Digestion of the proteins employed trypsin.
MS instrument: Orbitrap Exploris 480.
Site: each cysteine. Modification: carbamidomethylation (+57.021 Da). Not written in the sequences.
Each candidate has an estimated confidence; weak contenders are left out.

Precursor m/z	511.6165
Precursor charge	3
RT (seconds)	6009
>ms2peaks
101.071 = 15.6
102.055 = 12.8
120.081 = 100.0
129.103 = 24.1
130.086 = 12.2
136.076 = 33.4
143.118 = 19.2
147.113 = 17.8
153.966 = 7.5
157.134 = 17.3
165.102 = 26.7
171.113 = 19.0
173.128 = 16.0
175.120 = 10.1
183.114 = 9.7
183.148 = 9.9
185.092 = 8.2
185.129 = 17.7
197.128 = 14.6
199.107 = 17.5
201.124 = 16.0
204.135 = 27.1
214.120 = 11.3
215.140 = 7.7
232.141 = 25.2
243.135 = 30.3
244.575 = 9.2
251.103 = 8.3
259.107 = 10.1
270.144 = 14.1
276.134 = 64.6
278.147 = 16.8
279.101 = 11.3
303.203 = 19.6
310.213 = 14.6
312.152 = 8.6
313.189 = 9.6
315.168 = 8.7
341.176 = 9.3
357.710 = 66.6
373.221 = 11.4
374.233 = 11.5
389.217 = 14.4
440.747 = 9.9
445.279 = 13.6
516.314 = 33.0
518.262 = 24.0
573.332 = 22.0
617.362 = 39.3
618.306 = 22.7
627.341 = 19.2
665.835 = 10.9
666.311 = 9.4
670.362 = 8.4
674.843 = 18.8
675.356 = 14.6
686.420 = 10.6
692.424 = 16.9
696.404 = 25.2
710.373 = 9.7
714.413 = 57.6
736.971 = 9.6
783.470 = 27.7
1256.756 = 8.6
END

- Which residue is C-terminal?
  The residue is lysine (K).

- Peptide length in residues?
  Number of residues: 15.

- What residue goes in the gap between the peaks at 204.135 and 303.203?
  The gap equals 99.068 and corresponds to valine (V), which has a residue mass of 99.068.

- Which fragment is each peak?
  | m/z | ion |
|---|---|
| 147.113 | y1+ +K |
| 204.135 | y2+ +G |
| 303.203 | y3+ +V |
| 374.233 | y4+ +A |
| 445.279 | y5+ +A |
| 516.314 | y6+ +A |
| 617.362 | y7+ +T |
| 714.413 | y8+ +P |
| 357.710 | y8++ |
| 276.134 | b2+ +FQ |
| 389.217 | b3+ +L |
| 518.262 | b4+ +E |
| 129.103 | y1-H2O+ |
| 130.086 | y1-NH3+ |
| 696.404 | y8-H2O+ |
| 259.107 | b2-NH3+ |
| 143.118 | int AV-CO |
| 171.113 | int AV |
| 173.128 | int VT-CO |
| 183.114 | int VT-H2O |
| 199.107 | int TP |
| 201.124 | int VT |
| 214.120 | int AAA |
| 215.140 | int LE-CO |
| 243.135 | int LE |
| 270.144 | int PTA |
| 313.189 | int AAAV |
| 315.168 | int TAAA |
| 101.071 | imm(Q) |
| 102.055 | imm(E) |
| 120.081 | imm(F) |

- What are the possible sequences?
  FQLEVTTPTAAAVGK (very high)

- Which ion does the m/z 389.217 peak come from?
  Peak m/z 389.217 -> b3+: the first 3 residues (FQL), charge 1+.